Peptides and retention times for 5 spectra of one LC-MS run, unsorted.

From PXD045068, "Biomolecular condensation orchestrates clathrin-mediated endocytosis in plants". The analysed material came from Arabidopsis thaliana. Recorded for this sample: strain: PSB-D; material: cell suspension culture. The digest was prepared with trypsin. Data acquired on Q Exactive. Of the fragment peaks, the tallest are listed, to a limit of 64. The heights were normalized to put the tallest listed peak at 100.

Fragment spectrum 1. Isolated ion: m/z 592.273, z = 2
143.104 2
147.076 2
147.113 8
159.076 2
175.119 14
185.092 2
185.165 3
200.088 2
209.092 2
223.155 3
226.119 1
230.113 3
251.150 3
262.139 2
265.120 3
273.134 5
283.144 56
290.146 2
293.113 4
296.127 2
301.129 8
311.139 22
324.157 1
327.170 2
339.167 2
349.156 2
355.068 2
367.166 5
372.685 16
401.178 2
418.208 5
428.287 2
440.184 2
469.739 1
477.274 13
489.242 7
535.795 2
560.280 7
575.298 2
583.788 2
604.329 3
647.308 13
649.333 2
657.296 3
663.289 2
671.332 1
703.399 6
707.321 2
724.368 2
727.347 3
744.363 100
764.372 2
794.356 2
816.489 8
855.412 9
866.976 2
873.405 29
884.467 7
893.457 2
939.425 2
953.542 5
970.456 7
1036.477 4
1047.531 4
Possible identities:
* FYEPSAAQDR | confident, 99%
Fragment assignments:
* 175.119 = y1
* 290.146 = y2
* 418.208 = y3
* 489.242 = y4
* 560.280 = y5
* 647.308 = y6
* 324.157 = y6 2+
* 744.363 = y7
* 372.685 = y7 2+
* 873.405 = y8
* 1036.477 = y9
* 311.139 = b2
* 440.184 = b3
* 401.178 = y3-NH3
* 283.144 = a2
* 159.076 = internal-SA
* 185.092 = internal-PS
* 230.113 = internal-SAA
* 265.120 = internal-YE-CO
* 293.113 = internal-YE
RT (min): 23.7

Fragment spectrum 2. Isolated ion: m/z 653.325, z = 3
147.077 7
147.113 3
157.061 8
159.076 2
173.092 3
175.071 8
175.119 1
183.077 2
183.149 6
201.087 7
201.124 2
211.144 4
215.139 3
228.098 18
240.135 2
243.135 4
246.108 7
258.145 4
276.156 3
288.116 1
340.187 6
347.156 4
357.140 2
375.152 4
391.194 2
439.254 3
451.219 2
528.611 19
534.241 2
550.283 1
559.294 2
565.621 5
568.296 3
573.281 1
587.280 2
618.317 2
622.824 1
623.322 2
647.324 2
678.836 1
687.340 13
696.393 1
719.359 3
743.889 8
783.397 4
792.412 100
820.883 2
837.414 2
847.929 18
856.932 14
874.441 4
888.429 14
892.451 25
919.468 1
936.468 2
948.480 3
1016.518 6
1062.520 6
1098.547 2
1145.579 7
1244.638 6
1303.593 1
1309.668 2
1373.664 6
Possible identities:
* SSAEPIEVEKPKEEEEK | confident, 99%
Fragment assignments:
* 147.113 = y1
* 276.156 = y2
* 534.241 = y4
* 888.429 = y7
* 1016.518 = y8
* 1145.579 = y9
* 573.281 = y9 2+
* 1244.638 = y10
* 622.824 = y10 2+
* 687.340 = y11 2+
* 743.889 = y12 2+
* 792.412 = y13 2+
* 856.932 = y14 2+
* 892.451 = y15 2+
* 175.071 = b2
* 246.108 = b3
* 375.152 = b4
* 258.145 = y2-H2O
* 678.836 = y11-NH3 2+
* 847.929 = y14-H2O 2+
* 157.061 = b2-H2O
* 228.098 = b3-H2O
* 357.140 = b4-H2O
* 147.077 = a2
* 347.156 = a4
* 647.324 = p-H2O 3+
* 159.076 = internal-SA
* 173.092 = internal-AE-CO
* 183.077 = internal-AE-H2O
* 183.149 = internal-PI-CO
* 201.087 = internal-AE
* 211.144 = internal-PI
* 215.139 = internal-IE-CO
* 243.135 = internal-IE
* 340.187 = internal-EPI
* 439.254 = internal-PIEV
* 568.296 = internal-PIEVE
* 696.393 = internal-PIEVEK
* 623.322 = y10 2+ isotope
RT (min): 23.0

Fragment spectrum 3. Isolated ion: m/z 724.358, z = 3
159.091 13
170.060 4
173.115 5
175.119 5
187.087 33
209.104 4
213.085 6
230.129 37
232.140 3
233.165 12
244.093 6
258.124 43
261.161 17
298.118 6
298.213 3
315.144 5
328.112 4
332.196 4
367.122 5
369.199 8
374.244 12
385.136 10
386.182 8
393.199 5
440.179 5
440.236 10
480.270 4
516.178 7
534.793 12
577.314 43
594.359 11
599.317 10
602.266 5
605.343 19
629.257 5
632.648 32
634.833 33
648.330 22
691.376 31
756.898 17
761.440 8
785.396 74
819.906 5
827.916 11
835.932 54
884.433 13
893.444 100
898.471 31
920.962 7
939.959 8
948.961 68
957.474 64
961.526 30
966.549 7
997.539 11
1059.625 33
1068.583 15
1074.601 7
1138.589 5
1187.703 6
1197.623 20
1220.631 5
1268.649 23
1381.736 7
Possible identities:
* AWQDTGMLAEAVLHAHAHGR | confident, 99%
Fragment assignments:
* 175.119 = y1
* 232.140 = y2
* 369.199 = y3
* 440.236 = y4
* 648.330 = y6
* 785.396 = y7
* 393.199 = y7 2+
* 898.471 = y8
* 997.539 = y9
* 1068.583 = y10
* 534.793 = y10 2+
* 1197.623 = y11
* 599.317 = y11 2+
* 1268.649 = y12
* 634.833 = y12 2+
* 1381.736 = y13
* 691.376 = y13 2+
* 756.898 = y14 2+
* 835.932 = y16 2+
* 893.444 = y17 2+
* 957.474 = y18 2+
* 258.124 = b2
* 386.182 = b3
* 884.433 = y17-H2O 2+
* 948.961 = y18-NH3 2+
* 230.129 = a2
* 209.104 = internal-HA
* 244.093 = internal-QD
* 315.144 = internal-WQ
* 159.091 = immonium W
RT (min): 38.2

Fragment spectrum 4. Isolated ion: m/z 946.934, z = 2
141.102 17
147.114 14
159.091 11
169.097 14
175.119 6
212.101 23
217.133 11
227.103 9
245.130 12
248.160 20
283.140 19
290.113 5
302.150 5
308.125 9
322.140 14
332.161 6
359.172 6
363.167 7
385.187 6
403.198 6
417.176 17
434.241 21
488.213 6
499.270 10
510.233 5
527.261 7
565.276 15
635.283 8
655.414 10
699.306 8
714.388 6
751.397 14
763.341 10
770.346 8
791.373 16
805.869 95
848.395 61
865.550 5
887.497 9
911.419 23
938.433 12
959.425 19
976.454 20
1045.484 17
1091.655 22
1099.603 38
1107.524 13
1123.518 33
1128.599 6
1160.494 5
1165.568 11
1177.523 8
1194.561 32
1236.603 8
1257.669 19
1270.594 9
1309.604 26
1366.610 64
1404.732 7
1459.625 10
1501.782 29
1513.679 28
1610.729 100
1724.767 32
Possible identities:
* APNPFGDAFQGPEMWTK | confident, 99%
Fragment assignments:
* 147.114 = y1
* 248.160 = y2
* 434.241 = y3
* 565.276 = y4
* 791.373 = y6
* 848.395 = y7
* 976.454 = y8
* 1123.518 = y9
* 1194.561 = y10
* 1309.604 = y11
* 1366.610 = y12
* 1513.679 = y13
* 1610.729 = y14
* 805.869 = y14 2+
* 1724.767 = y15
* 911.419 = y16 2+
* 169.097 = b2
* 283.140 = b3
* 527.261 = b5
* 699.306 = b7
* 770.346 = b8
* 1045.484 = b10
* 1459.625 = b14
* 959.425 = y8-NH3
* 1177.523 = y10-NH3
* 363.167 = b4-NH3
* 510.233 = b5-NH3
* 141.102 = a2
* 499.270 = a5
* 938.433 = p-NH3 2+
* 212.101 = internal-PN
* 217.133 = internal-PF-CO
* 227.103 = internal-PE
* 245.130 = internal-PF
* 302.150 = internal-PFG
* 359.172 = internal-NPF
* 417.176 = internal-PFGD
* 488.213 = internal-PFGDA
* 635.283 = internal-PFGDAF
* 159.091 = immonium W
RT (min): 41.9

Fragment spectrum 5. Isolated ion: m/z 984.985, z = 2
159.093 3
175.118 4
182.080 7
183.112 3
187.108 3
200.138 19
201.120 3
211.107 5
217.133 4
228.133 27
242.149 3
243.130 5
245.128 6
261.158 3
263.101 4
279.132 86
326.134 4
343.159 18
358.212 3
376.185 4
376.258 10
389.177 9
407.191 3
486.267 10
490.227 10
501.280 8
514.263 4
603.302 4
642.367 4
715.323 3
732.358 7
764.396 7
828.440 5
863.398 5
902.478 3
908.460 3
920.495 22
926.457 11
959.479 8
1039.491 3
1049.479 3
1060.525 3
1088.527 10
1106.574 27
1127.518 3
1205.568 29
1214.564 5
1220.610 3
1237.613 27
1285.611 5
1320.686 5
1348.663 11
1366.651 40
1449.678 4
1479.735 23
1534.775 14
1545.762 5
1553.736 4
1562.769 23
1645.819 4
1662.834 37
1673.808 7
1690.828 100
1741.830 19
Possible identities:
* NLDFLEMWRPFLQPY | confident, 99%
Fragment assignments:
* 182.080 = y1
* 279.132 = y2
* 407.191 = y3
* 764.396 = y6
* 920.495 = y7
* 1106.574 = y8
* 1237.613 = y9
* 1366.651 = y10
* 1479.735 = y11
* 1741.830 = y13
* 228.133 = b2
* 343.159 = b3
* 490.227 = b4
* 732.358 = b6
* 863.398 = b7
* 1049.479 = b8
* 1205.568 = b9
* 1449.678 = b11
* 1562.769 = b12
* 1690.828 = b13
* 389.177 = y3-H2O
* 211.107 = b2-NH3
* 326.134 = b3-NH3
* 715.323 = b6-NH3
* 1673.808 = b13-NH3
* 200.138 = a2
* 1534.775 = a12
* 1662.834 = a13
* 217.133 = internal-PF-CO
* 242.149 = internal-LQ
* 243.130 = internal-LE
* 245.128 = internal-PF
* 261.158 = internal-FL
* 263.101 = internal-DF
* 358.212 = internal-PFL
* 376.185 = internal-LDF
* 486.267 = internal-PFLQ
* 159.093 = immonium W
RT (min): 51.0